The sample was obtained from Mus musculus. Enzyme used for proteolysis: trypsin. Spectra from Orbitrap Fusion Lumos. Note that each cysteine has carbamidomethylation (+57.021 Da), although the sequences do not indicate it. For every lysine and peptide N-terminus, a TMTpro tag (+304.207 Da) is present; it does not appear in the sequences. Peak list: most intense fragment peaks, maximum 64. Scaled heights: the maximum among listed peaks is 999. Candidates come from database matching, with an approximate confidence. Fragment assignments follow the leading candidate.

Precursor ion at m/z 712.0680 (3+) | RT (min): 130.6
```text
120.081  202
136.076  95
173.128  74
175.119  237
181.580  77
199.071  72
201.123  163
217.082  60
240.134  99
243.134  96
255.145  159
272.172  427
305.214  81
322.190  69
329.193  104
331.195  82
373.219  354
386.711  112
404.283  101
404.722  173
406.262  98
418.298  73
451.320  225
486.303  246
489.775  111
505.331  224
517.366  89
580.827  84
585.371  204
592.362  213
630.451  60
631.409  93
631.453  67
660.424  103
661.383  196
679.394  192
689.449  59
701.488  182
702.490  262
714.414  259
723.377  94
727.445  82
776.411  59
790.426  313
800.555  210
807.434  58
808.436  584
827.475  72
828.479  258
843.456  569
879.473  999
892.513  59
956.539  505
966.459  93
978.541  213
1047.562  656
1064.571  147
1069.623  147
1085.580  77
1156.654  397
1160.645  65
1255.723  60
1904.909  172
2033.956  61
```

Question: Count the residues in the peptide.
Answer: 17 amino acid residues.

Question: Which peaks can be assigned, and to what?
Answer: 173.128 SL-CO internal, 175.119 y1, 199.071 SE-H2O internal, 201.123 SL internal, 217.082 SE internal, 243.134 LE internal, 255.145 y2-NH3, 272.172 y2, 305.214 tag ion, 373.219 y3, 406.262 b1, 486.303 y4, 505.331 b2, 585.371 y5, 592.362 b3, 661.383 b4-H2O, 679.394 b4, 714.414 y6, 790.426 b5-H2O, 808.436 b5, 843.456 y7, 879.473 b6, 956.539 y8, 978.541 b7, 1047.562 b8-H2O, 1069.623 y9, 1156.654 y10, 1160.645 b9-H2O, 1255.723 y11

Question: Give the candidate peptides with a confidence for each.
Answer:
#1 TVSSEAVSLLEEVITPR: high
Another precursor seems to contribute: VLLAVFVEQPTPFLPR, charge 3, m/z 710.76; its peaks: 517.366 b2, 630.451 b3, 701.488 b4, 800.555 b5, 827.475 y7